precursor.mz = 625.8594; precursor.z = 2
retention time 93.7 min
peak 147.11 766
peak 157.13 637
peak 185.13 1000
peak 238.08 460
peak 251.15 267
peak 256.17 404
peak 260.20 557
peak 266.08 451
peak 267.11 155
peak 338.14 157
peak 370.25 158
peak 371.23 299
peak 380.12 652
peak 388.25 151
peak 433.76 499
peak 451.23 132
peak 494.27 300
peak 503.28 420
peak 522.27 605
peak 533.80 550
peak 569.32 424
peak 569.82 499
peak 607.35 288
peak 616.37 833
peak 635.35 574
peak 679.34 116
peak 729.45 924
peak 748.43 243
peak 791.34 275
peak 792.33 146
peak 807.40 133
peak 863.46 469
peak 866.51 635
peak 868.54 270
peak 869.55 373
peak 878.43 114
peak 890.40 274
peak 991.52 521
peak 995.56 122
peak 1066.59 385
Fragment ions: 147.11 y1; 260.20 y2; 388.25 y3; 503.28 y4; 616.37 y5; 729.45 y6; 866.51 y7; 433.76 y7++; 995.56 y8; 1066.59 y9; 533.80 y9++; 569.32 y10++; 185.13 b2; 256.17 b3; 522.27 b5; 635.35 b6; 748.43 b7; 863.46 b8; 991.52 b9; 370.25 y3-H2O; 371.23 y3-NH3; 157.13 a2; 494.27 a5; 251.15 internal-HL; 267.11 internal-EH; 338.14 internal-AEH; 451.23 internal-AEHL; 569.82 y10++ iso1
Peptide: LAAEHLLDQLK
Match confidence: 0.99
Mods: none | Elemental formula: C56H95N15O17 | Intensity explained: 78% | Bonds covered: 10 of 10 | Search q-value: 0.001 | Protein match: Proteasome assembly chaperone family protein (MMINT_05630, R9T5S9) | Residues: 32-42 | Neutral mass: 1249.704 Da

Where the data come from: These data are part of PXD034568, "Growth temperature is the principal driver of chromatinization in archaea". Sample details: organism: Methanomassiliicoccus luminyensis; strain: DSM 25720; material: cells; extract: whole cell extract; time: 10 days growth. Proteins were digested with trypsin. Spectra from Q Exactive, fragmentation method HCD.